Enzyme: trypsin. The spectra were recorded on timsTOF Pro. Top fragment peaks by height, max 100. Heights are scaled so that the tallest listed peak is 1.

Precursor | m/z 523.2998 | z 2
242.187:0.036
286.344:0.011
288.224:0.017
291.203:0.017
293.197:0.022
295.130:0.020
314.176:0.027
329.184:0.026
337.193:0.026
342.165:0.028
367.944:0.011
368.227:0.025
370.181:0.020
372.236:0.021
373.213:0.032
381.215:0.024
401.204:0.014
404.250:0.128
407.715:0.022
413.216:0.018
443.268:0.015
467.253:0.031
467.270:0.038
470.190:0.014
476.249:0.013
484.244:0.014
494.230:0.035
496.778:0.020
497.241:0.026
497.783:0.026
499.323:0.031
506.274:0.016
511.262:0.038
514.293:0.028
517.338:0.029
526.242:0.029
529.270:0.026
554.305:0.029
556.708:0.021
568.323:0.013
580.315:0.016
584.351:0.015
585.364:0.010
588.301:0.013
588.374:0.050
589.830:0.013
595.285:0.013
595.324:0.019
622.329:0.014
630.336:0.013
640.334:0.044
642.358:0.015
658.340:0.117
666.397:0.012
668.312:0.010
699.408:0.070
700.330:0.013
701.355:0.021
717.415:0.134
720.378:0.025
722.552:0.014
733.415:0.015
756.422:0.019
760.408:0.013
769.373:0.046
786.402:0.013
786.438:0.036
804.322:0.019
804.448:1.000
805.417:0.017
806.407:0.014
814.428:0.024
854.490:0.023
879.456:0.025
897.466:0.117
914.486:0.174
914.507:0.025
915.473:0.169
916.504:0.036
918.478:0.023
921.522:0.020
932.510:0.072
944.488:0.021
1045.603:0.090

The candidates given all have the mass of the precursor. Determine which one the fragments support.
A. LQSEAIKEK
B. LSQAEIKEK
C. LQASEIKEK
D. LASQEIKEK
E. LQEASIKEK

A, that is, LQSEAIKEK. Match counts for b and y ions: 9 for A, 7 for B, 7 for C, 5 for D and 6 for E.

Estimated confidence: very strong
Peak identities: 404.250 -> y(3), 517.338 -> y(4), 588.374 -> y(5), 717.415 -> y(6), 804.448 -> y(7), 932.510 -> y(8), 329.184 -> b(3), 529.270 -> b(5), 642.358 -> b(6), 499.323 -> y(4)-H2O, 699.408 -> y(6)-H2O, 786.438 -> y(7)-H2O, 914.486 -> y(8)-H2O, 915.473 -> y(8)-NH3, 511.262 -> b(5)-H2O, 514.293 -> parent-H2O++, 242.187 -> internal IK, 401.204 -> internal SEAI